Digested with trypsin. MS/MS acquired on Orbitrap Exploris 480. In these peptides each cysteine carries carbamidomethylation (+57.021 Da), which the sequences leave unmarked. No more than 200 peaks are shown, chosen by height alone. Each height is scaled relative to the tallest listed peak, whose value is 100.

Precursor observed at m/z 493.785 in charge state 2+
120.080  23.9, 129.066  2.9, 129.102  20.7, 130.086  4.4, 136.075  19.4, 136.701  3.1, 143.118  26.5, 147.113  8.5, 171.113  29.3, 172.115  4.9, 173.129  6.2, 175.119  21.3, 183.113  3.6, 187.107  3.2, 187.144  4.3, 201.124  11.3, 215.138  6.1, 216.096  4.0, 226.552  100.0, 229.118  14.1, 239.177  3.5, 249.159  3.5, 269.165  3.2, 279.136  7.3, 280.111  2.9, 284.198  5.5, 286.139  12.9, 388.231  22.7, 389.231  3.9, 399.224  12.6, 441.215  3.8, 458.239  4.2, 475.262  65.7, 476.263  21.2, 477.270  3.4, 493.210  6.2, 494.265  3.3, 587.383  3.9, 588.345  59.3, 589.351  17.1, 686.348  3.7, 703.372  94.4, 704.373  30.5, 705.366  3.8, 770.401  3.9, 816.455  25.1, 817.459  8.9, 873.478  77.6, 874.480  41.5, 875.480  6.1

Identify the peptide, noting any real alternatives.
- LGLDLSGGVR	firm, 99%

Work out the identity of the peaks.
703.37 (y7), 873.48 (y9), 475.26 (y5), 588.35 (y6), 874.48 (y9 isotope), 704.37 (y7 isotope), 171.11 (b2), 143.12 (a2), 816.46 (y8), 388.23 (y4), 175.12 (y1), 476.26 (y5 isotope), 589.35 (y6 isotope), 229.12 (internal LD), 286.14 (internal GLD), 399.22 (b4), 201.12 (internal LS), 817.46 (y8 isotope), 173.13 (internal LS-CO), 875.48 (y9 2nd isotope), 284.20 (b3), 172.12 (b2 isotope), 458.24 (y5-NH3), 389.23 (y4 isotope), 686.35 (y7-NH3), 183.11 (internal LS-H2O), 477.27 (y5 2nd isotope)

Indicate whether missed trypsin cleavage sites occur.
None present.

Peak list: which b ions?
b2, b3 and b4.

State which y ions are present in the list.
y1, y4, y5, y6, y7, y8 and y9.

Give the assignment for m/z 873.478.
The peak at m/z 873.478 is y9: the last 9 residues (GLDLSGGVR), charge 1+.